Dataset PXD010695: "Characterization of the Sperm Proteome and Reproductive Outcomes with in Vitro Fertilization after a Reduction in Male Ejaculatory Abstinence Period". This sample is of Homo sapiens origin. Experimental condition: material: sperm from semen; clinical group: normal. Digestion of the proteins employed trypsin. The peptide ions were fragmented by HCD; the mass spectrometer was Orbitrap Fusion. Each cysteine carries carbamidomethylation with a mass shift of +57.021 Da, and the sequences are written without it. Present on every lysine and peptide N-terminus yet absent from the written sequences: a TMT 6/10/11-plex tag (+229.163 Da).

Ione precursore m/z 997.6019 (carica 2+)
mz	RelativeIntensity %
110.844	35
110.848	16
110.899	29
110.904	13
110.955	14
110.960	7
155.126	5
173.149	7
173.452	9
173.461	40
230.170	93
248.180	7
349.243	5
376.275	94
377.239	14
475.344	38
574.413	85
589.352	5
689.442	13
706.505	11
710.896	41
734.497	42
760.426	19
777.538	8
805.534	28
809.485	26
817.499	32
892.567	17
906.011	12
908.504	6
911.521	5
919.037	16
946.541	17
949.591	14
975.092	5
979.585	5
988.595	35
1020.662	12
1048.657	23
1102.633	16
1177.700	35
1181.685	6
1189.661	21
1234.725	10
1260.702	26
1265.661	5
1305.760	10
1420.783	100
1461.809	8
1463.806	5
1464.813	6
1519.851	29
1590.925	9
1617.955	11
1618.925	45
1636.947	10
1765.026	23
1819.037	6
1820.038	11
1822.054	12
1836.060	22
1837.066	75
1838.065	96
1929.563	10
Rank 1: FKASGVEGADVVK (near certain, 99%)
Modifications: only the fixed ones
Formula: C82[13C]12H155N18[15N]3O25
Theoretical neutral mass: 1993.1817 Da
Intensity explained: 65%
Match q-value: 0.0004
Source protein: Hexokinase-1 (HK1, P19367)
Protein's organism: Homo sapiens
Neutral mass: 1993.189 Da
Stretches of unproven order: none
Peak assignments: tag ion (230.170), a1 (349.243), y1 (376.275), b1 (377.239), y2 (475.344), y3 (574.413), b7(2+) (589.352), y4 (689.442), a2 (706.505), b10(2+) (710.896), b2 (734.497), b11(2+) (760.426), a3 (777.538), b3 (805.534), y12(2+) (809.485), y6 (817.499), b4 (892.567), y7 (946.541), b5 (949.591), p-H2O(2+) (988.595), a6 (1020.662), b6 (1048.657), y9 (1102.633), b7 (1177.700), y10 (1189.661), b8 (1234.725), y11 (1260.702), b9 (1305.760), b10 (1420.783), b11 (1519.851), a12 (1590.925), y12 (1617.955), b12 (1618.925)